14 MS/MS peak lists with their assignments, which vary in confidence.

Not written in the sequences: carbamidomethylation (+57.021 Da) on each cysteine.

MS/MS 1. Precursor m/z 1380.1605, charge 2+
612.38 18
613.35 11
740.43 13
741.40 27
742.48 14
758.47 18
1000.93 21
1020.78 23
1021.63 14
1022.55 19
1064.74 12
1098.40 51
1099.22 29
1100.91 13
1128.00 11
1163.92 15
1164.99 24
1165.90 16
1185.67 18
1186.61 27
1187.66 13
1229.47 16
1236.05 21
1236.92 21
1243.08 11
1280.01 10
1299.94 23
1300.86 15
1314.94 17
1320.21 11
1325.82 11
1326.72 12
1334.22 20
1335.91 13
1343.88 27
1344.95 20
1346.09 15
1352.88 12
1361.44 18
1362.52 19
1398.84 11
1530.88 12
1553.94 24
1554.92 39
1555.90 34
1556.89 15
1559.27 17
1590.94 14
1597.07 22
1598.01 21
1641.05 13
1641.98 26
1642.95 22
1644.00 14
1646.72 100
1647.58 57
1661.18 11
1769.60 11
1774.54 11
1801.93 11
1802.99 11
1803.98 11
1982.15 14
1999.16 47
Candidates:
1. EGSENLQPTCSPSALYTAALFDTVGK isolated at M+3 - toss-up, 55%
2. something else - toss-up, 45%
Ion assignments:
1098.40 b10-H2O
1999.16 y19
1099.22 b10-H2O M+1
1186.61 b11-NH3
741.40 b7-NH3
1553.94 y15
1022.55 y10
612.38 b6-H2O
1185.67 y11 or b11-H2O
758.47 b7
742.48 b7-NH3 M+1
1187.66 b11-NH3 M+1
740.43 b7-H2O
1641.05 y16
1352.88 y13-NH3

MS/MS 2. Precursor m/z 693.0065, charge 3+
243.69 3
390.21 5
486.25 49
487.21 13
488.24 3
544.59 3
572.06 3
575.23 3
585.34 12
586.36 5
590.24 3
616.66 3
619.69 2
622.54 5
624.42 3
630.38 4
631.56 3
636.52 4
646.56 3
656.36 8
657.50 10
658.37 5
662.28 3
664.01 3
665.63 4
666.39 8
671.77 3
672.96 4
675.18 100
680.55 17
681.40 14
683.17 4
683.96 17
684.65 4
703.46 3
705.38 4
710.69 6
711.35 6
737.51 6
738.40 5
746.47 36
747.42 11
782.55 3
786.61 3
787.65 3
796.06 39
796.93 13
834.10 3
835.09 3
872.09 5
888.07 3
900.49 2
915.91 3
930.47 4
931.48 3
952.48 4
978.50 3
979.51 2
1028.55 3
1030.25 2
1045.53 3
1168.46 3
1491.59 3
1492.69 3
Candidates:
1. LAEELM[Oxidation]NLDMDEAVPLTR isolated at M+1 - very likely, 90%
Ion assignments:
675.18 a6
486.25 y4
796.06 b14++
746.47 b13++
487.21 y4 M+1
585.34 y5
656.36 y6
586.36 y5 M+1
630.38 y11++
930.47 b8
1492.69 b13 M+1
1491.59 b13
1045.53 b9
703.46 b6
243.69 y4++
900.49 y8

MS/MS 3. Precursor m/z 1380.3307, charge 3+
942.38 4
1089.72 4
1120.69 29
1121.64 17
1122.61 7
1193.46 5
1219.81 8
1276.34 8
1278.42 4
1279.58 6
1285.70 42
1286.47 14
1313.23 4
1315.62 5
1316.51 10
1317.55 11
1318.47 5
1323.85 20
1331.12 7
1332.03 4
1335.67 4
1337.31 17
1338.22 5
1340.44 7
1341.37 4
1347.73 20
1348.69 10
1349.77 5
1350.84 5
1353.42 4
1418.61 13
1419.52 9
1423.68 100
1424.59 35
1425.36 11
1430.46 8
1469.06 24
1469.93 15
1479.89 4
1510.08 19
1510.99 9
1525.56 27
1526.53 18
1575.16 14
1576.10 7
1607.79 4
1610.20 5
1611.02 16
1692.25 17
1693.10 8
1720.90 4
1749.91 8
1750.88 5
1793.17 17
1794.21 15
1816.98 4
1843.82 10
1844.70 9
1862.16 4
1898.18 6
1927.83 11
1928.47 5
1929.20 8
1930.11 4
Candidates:
1. AVNPATSDYAVITGVEIHN[Deamidated]WAAHLEEGGDPSMEFIAPTK - very likely, 85%
2. something else - long shot, 15%
Ion assignments:
1285.70 y36+++ or b13-H2O
1120.69 y10
1525.56 y28++
1469.06 y27++
1323.85 y37+++
1510.08 b29++
1121.64 y10 M+1
1793.17 y33++
1692.25 y31++
1611.02 y30++
1575.16 y29++
1418.61 y26++
1927.83 y36++
1843.82 y34++
1276.34 y23++
1219.81 y22++
1749.91 y32++
1331.12 b25++
1898.18 b36++
1089.72 b11
1720.90 y16
1607.79 y15

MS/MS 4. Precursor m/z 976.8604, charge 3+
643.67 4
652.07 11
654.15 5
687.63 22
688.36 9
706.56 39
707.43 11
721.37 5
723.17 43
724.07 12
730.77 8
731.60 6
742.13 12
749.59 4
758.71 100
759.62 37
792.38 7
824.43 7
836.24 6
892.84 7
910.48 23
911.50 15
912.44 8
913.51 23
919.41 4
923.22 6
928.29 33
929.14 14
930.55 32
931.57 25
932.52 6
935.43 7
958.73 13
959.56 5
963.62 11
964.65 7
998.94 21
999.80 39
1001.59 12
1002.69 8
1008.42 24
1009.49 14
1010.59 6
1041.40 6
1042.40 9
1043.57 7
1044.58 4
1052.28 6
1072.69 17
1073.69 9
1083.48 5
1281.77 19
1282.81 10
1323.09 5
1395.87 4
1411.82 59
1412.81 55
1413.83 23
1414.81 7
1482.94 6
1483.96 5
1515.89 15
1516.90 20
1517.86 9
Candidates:
1. RKPAAASAAPPAAAAAAAPGNAAAPAATTTAAAR isolated at M+2 - very likely, 90%
Ion assignments:
758.71 b18++
1411.82 y16
1412.81 y16 M+1
723.17 b17++
706.56 y16++
928.29 b22++
930.55 y10
913.51 y10-NH3
910.48 y22-H2O++
687.63 b16++
998.94 b24++
1072.69 y12
1515.89 b18
1001.59 y11
742.13 y17++
963.62 b23++
652.07 b15++
1073.69 y12 M+1
1002.69 y11 M+1
824.43 b9
1482.94 y17
1052.28 y25++
1483.96 y17 M+1
749.59 b18-H2O++

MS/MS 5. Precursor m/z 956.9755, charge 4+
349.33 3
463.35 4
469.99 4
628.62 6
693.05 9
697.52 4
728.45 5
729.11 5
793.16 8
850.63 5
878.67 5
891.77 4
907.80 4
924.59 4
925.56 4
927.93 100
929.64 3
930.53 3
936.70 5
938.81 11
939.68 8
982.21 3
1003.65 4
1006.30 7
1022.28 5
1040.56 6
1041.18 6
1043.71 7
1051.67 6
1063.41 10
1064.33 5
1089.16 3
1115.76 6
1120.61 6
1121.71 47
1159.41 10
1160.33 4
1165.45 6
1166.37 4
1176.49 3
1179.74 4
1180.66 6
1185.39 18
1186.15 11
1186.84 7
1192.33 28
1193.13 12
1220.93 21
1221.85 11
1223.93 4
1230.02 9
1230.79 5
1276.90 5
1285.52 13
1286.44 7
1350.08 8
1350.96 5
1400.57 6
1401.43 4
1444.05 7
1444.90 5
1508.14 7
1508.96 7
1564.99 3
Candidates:
1. HLVIPHLGASTEEAEDN[Deamidated]SAAMAAETVKDFLETGTIR - likely, 75%
2. HLVIPHLGASTEEAEDNSAAMAAETVKDFLETGTIR isolated at M+1 - long shot, 15%
Ion assignments for the leading candidate:
1192.33 y34+++
1220.93 y23++
1185.39 y22++
1285.52 y24++
938.81 b9
1159.41 b23++ or y33+++
1063.41 y20++
1230.02 y35+++
693.05 b13++
939.68 b9 M+1
793.16 b15++
1350.08 y25++
1508.14 y29++
1400.57 y26++
1051.67 y9
728.45 b14++
936.70 y8
697.52 b6
469.99 b9++
463.35 b4
1179.74 y10
1564.99 y30++
349.33 b6++

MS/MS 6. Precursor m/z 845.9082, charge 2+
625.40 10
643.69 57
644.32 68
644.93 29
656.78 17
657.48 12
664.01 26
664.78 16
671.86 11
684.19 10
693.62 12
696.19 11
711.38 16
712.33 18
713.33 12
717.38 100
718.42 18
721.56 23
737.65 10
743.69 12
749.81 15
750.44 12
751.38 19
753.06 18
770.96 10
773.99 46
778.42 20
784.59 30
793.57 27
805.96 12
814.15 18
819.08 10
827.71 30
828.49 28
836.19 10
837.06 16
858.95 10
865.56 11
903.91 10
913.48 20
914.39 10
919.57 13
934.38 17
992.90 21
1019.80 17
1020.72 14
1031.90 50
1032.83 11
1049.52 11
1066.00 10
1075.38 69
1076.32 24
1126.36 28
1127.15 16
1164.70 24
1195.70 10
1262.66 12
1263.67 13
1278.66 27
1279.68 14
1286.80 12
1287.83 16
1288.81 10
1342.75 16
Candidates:
1. VSLINN[Deamidated]DRPNAM[Oxidation]VGSS - likely, 75%
2. VSLIN[Deamidated]NDRPNAM[Oxidation]VGSS - long shot, 25%
Ion assignments for the leading candidate:
1278.66 y12
1164.70 y11
913.48 b8
778.42 y8
753.06 y14++
934.38 y9
837.06 prec-H2O++
1342.75 b12
1279.68 y12 M+1
1049.52 y10
914.39 b8 M+1
1195.70 b11
625.40 b6-NH3

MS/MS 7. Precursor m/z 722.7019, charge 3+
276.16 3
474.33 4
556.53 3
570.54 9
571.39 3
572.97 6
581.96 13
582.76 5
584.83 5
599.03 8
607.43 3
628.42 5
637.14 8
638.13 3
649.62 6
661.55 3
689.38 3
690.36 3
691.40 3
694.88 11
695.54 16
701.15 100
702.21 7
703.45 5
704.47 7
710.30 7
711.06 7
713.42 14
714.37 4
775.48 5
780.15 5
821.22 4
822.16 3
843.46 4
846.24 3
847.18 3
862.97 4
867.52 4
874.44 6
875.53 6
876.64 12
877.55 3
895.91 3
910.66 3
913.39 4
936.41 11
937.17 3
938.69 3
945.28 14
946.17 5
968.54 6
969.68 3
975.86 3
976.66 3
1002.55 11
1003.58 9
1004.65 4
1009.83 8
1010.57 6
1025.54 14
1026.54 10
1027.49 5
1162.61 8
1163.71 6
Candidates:
1. RGM[Oxidation]IPFGVQHGTFLTTEEK isolated at M+2 - near certain, 98%
Ion assignments:
695.54 y12++
1025.54 y9
945.28 b17++
581.96 y10++
1002.55 b9
936.41 b17-H2O++ or b17-NH3++
1026.54 y9 M+1
570.54 b10++
1003.58 b9 M+1
1162.61 y10
599.03 b11++
874.44 b8
968.54 y8
1163.71 y10 M+1
775.48 b7
867.52 y7
474.33 b4
276.16 y2
969.68 y8 M+1
607.43 y5

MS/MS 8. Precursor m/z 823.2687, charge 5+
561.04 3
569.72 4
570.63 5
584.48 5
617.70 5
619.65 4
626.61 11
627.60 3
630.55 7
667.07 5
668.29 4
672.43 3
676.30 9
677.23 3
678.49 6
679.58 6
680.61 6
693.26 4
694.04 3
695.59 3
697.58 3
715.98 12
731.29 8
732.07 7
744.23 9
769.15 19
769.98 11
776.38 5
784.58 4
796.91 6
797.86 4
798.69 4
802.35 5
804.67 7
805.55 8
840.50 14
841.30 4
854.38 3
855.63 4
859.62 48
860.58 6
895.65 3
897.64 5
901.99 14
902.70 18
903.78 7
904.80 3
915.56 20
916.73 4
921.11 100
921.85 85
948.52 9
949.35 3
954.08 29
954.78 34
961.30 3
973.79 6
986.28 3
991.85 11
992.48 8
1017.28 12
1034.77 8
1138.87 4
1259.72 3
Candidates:
1. KTQLLLTVLQLVGQGNVLDRPNPGIAPVHVSYDNTLVK isolated at M+2 - very likely, 85%
2. something else - long shot, 15%
Ion assignments:
921.11 y26+++
859.62 y24+++
954.08 y27+++
840.50 y23+++
901.99 y25+++
626.61 b11++
991.85 y28+++
676.30 b12++
897.64 b8
584.48 b5
697.58 b6
1259.72 y23++

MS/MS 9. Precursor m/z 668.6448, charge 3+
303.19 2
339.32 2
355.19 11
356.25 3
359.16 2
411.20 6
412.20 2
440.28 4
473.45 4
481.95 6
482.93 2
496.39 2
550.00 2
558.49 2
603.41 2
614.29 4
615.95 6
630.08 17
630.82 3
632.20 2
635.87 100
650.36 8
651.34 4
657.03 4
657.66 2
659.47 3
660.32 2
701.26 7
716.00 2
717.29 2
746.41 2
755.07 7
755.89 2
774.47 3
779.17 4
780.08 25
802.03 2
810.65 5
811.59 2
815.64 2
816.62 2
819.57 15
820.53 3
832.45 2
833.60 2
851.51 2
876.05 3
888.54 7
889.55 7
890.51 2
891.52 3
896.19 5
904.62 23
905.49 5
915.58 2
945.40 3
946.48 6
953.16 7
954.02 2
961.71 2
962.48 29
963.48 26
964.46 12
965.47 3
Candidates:
1. VPGIEYDNGLNN[Deamidated]NYHQR - toss-up, 45%
2. VPGIEYDN[Deamidated]GLNNNYHQR - toss-up, 45%
Ion assignments for the leading candidate:
635.87 y16+++
904.62 y15++
819.57 y13++
888.54 b8
946.48 y7
615.95 y10++
440.28 y3
876.05 y14++
945.40 b9
659.47 b6
303.19 y2
717.29 y5
832.45 y6

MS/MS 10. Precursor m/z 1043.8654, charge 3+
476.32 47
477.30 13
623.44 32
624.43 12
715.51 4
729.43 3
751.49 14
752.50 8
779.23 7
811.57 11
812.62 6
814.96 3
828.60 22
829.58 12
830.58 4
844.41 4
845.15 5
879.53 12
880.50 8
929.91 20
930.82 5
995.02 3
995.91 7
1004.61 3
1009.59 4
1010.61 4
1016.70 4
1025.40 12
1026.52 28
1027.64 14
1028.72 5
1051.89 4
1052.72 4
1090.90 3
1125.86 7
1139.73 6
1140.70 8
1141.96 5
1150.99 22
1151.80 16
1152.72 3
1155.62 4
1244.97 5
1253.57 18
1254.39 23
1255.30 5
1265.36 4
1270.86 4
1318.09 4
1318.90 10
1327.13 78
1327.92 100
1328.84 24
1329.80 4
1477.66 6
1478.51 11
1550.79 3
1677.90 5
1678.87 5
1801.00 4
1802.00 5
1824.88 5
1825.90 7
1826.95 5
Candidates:
1. ILFVQNLPETSN[Deamidated]EAMLGMLFQQFPGFR isolated at M+1 - likely, 75%
2. ILFVQNLPETSNEAMLGMLFQQFPGFR isolated at M+2 - long shot, 10%
3. something else - long shot, 15%
Ion assignments for the leading candidate:
1327.13 b23++
476.32 y4
623.44 y5
1026.52 y8
1150.99 y20++
828.60 b7
929.91 b17++
1253.57 b22++ or y10-NH3
751.49 y6
1027.64 y8 M+1
477.30 y4 M+1
879.53 y7
829.58 b7 M+1
624.43 y5 M+1
811.57 b7-NH3
880.50 y7 M+1
752.50 y6 M+1
1125.86 b20++
1139.73 y9
812.62 b7-NH3 M+1
1802.00 b16
845.15 b15++
1270.86 y10
1009.59 y8-NH3
715.51 b6
1155.62 b10

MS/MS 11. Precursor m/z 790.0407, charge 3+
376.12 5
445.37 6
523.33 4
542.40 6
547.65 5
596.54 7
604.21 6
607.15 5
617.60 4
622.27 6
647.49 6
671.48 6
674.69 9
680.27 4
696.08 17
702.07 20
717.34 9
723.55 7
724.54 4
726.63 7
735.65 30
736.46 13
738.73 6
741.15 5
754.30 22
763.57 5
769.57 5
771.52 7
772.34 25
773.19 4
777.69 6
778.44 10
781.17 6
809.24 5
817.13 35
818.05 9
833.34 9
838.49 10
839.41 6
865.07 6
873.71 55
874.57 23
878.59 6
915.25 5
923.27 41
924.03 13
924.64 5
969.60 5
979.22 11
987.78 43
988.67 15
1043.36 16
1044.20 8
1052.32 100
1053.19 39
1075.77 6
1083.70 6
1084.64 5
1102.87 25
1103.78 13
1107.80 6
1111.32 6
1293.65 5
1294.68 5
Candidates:
1. YTEEVIYKEENMDYDKVAK isolated at M+1 - very likely, 95%
Ion assignments:
1052.32 y17++
873.71 y14++
987.78 y16++
923.27 y15++
817.13 y13++
735.65 y12++ or y18+++
1102.87 y18++
702.07 y17+++
838.49 y7
717.34 b6-H2O or b17+++
723.55 y6
622.27 b5
445.37 y4
1083.70 y9
671.48 y11++
1075.77 b17++
604.21 b5-H2O
839.41 y7 M+1
969.60 y8
1084.64 y9 M+1
376.12 b3-H2O
523.33 b4

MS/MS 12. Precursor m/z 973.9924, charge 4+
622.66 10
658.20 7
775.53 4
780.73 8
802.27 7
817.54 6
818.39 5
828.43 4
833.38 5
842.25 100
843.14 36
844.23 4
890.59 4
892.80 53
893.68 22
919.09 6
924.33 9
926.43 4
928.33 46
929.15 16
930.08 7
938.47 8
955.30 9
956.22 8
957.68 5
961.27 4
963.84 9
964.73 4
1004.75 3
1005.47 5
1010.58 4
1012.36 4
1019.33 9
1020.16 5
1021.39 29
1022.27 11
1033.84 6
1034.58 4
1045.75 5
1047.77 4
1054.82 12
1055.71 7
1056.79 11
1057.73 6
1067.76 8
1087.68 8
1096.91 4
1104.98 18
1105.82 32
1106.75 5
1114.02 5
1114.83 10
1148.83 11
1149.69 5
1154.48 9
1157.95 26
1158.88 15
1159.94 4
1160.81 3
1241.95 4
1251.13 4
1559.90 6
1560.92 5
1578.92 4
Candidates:
1. ASVGVFLTSLETDASVSDADAATPTGLAPAGPGTRPYTAR isolated at M+2 - very likely, 90%
Ion assignments:
842.25 y17++
892.80 y18++
928.33 y19++
1021.39 y21++
1157.95 y24++
1054.82 b22++
1148.83 y24-H2O++
1056.79 y22++
622.66 y12++
963.84 y20++
1019.33 b21++
1114.02 y23++
775.53 b8

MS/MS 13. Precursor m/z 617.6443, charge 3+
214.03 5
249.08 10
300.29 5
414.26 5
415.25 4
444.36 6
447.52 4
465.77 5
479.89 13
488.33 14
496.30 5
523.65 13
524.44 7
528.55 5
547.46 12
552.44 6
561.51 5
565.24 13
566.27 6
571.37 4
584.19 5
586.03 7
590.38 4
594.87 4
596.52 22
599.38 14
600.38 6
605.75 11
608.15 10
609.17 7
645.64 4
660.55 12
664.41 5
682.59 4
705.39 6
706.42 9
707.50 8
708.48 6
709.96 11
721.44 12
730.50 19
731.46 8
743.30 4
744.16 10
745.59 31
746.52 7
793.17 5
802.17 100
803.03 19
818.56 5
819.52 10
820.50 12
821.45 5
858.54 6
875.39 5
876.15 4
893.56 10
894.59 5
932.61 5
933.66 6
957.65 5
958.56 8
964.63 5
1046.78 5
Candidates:
1. TM[Oxidation]IAVHW[Dioxidation]AYLEPMLK - very likely, 85%
2. something else - long shot, 15%
Ion assignments:
802.17 y13++
745.59 y12++
730.50 y6
599.38 y5-H2O
488.33 y4
479.89 b8++
660.55 y10++
709.96 y11++
249.08 b2
893.56 y7
958.56 b8
731.46 y6 M+1
444.36 b7++
561.51 b9++
964.63 y8
894.59 y7 M+1
447.52 y7++
682.59 b11++

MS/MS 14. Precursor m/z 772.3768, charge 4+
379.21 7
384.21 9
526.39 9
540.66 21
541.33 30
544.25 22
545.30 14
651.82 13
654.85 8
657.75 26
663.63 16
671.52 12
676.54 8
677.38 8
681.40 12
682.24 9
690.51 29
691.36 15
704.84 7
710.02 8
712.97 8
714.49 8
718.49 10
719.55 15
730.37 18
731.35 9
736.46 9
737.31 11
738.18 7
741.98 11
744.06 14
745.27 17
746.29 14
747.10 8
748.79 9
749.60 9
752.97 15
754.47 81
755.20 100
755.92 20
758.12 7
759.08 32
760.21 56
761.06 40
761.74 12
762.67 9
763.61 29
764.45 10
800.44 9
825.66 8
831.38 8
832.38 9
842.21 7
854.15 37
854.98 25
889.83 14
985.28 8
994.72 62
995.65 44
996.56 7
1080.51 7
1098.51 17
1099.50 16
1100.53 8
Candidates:
1. CPGFLTYGTTPIAGYPTGIDATTWPNWK isolated at M+1 - very likely, 90%
Ion assignments:
994.72 y18++
854.15 y15++
544.25 y4
730.37 y5
1098.51 b10
889.83 y16++
744.06 y13++
731.35 y5 M+1
800.44 b15++
825.66 y14++
831.38 y6
710.02 b14-H2O++
1080.51 b10-H2O

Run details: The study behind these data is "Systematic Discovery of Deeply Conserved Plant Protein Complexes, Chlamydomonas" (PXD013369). Origin (species): Chlamydomonas reinhardtii. Proteins were digested with trypsin. Low-resolution MS/MS; allow 0.5 m/z on fragment masses.